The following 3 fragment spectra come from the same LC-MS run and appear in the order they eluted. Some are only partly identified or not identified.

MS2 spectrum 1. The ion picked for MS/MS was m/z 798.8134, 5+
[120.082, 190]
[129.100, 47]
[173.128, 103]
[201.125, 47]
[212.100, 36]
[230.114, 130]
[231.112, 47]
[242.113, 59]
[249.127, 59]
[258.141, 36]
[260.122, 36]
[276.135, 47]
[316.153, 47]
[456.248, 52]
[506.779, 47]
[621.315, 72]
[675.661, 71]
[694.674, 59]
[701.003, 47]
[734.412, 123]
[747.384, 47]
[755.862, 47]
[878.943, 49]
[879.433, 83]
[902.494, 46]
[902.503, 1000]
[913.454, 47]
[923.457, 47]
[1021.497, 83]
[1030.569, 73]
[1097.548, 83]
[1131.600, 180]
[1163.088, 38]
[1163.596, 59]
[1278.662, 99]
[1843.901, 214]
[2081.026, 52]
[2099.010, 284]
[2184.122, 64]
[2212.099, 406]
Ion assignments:
y6: 734.412
y8 +PA: 902.503
y9 +Q: 1030.569
y10 +T: 1131.600
y11 +F: 1278.662
b13^2+: 755.862
b15^2+ +FV: 878.943
b16 +S: 1843.901
b18^2+ +PT: 1021.497
b19 +G: 2099.010
b20 +L: 2212.099
b21^2+ +L: 1163.088
y1-H2O: 129.100
y2-H2O: 258.141
y9-H2O^2+: 506.779
b16-H2O^2+: 913.454
b19-H2O: 2081.026
b20-H2O^2+: 1097.548
internal TQ-H2O: 212.100
internal TQ: 230.114
internal SAT-H2O: 242.113
internal SAT: 260.122
internal QF: 276.135
immonium F: 120.082
b21^2+ 13C: 1163.596
Sequences that fit:
* IFKDIDHNTTSHTFVSPTGLLSATQFTQPALTLMEK: 90%
Modified residues: none | Precursor mass error: +1.5 ppm | Residues whose order the peaks leave open: I1-T13, F14-V15, P17-T18, S22-Q25, P29-A30, L31-K36

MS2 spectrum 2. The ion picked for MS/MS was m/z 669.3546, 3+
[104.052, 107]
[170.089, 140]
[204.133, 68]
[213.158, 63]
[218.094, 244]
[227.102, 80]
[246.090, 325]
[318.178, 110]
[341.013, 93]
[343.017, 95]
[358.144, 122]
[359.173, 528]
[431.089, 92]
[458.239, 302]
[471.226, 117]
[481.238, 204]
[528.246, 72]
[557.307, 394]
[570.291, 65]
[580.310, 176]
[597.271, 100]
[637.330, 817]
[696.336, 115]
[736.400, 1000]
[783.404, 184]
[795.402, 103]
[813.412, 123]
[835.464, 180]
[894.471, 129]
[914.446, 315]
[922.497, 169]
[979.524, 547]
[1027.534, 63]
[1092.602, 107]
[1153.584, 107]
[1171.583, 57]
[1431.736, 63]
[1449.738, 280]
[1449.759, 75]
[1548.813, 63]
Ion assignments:
y2 +GK: 204.133
y3 +N: 318.178
y4 +Y: 481.238
y5 +V: 580.310
y6 +G: 637.330
y7 +V: 736.400
y8 +V: 835.464
y9 +S: 922.497
y10 +G: 979.524
y11 +I: 1092.602
y14 +PEM: 1449.738
y15 +V: 1548.813
b2 +NM: 246.090
b3 +I: 359.173
b4 +V: 458.239
b5 +V: 557.307
b7 +PE: 783.404
b8 +M: 914.446
b9 +I: 1027.534
b11 +GS: 1171.583
y14-H2O: 1431.736
b11-H2O: 1153.584
a2: 218.094
internal IV: 213.158
internal PE: 227.102
internal PEM: 358.144
internal PEMI: 471.226
internal PEMIG: 528.246
immonium M: 104.052
Sequences that fit:
* NMIVVPEMIGSVVGVYNGK: 99%
Modified residues: none | Precursor mass error: +2.1 ppm | Residues whose order the peaks leave open: N1-M2, P6-E7, G18-K19

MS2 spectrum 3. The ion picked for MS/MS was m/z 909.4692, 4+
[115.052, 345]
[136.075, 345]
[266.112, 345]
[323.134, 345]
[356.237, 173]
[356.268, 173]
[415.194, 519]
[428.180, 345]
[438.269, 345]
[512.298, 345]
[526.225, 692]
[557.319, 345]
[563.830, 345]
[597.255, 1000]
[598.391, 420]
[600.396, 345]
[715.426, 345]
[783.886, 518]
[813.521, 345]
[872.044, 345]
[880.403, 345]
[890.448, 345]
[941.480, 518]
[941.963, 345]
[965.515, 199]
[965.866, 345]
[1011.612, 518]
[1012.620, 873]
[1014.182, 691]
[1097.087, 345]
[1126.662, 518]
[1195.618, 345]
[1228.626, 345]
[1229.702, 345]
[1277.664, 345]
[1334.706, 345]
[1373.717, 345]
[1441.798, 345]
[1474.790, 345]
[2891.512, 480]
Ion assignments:
y6: 598.391
y8 +SK: 813.521
y10 +PT: 1011.612
y11 +D: 1126.662
y11^2+: 563.830
y14 +DVT: 1441.798
y27: 2891.512
b6: 526.225
b7 +A: 597.255
b3-H2O: 266.112
b4-H2O: 323.134
internal PQLV: 438.269
Sequences that fit:
* [Gln->pyro-Glu]-QATGGQAFPQLVFDHWAVLSGDVTDPTSKPGIIAK: 60%

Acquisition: Sample details: organism: Schwanniomyces etchellsii; strain: CECT 11406; material: yeast cells. The proteins underwent trypsin digestion. Recorded on TripleTOF 6600+.